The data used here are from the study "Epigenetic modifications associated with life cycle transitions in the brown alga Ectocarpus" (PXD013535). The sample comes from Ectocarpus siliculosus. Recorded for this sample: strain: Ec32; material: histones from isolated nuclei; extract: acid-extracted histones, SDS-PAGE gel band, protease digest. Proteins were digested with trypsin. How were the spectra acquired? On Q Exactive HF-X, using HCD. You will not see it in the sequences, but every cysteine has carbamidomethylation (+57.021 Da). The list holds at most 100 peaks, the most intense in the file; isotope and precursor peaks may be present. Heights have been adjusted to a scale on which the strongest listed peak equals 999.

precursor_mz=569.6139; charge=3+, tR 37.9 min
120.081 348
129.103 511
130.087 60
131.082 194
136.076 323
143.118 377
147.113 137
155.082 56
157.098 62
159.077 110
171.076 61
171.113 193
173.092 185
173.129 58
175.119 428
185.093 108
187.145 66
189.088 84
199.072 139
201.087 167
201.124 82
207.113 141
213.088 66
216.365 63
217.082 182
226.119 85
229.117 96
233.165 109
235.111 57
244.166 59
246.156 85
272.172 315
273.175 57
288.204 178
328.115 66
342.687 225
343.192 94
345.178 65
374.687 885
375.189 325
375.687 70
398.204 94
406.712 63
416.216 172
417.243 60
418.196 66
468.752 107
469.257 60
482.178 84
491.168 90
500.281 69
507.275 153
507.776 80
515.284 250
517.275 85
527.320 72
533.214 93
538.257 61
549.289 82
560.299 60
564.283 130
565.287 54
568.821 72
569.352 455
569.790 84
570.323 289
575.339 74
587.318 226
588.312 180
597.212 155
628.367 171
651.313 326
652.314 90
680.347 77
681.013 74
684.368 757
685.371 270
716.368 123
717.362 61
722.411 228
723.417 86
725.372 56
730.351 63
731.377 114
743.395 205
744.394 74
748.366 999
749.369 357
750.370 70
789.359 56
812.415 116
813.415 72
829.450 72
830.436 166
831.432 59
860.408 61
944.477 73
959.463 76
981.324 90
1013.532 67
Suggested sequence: TDKAVLDSEPSM(ox)EIR - very high, 99%
Modifications: oxidation on M12 | Formula: C70H119N19O28S | Calculated mass: 1705.8193 Da | Species: Ectocarpus siliculosus | Cleavage: one end was not made by the enzyme
Annotated peaks:
b3++	173.09
y1	175.12
a2	189.09
b2-H2O	199.07
b2	217.08
y2	288.20
y6-CH4SO++	342.69
y6-CH4SO++ 13C	343.19
b3	345.18
y6++	374.69
y6++ 13C	375.19
y6++ 13C2	375.69
b4-H2O	398.20
b8-H2O++	406.71
b4	416.22
y3	417.24
y4-CH4SO	500.28
b5	515.28
y4	564.28
y4 13C	565.29
y5-CH4SO	587.32
b6	628.37
y5	651.31
y5 13C	652.31
y6-CH4SO	684.37
y6-CH4SO 13C	685.37
y6-H2O	730.35
b7	743.40
b7 13C	744.39
y6	748.37
y6 13C	749.37
y6 13C2	750.37
b8-H2O	812.42
y7-CH4SO	813.42
b9	959.46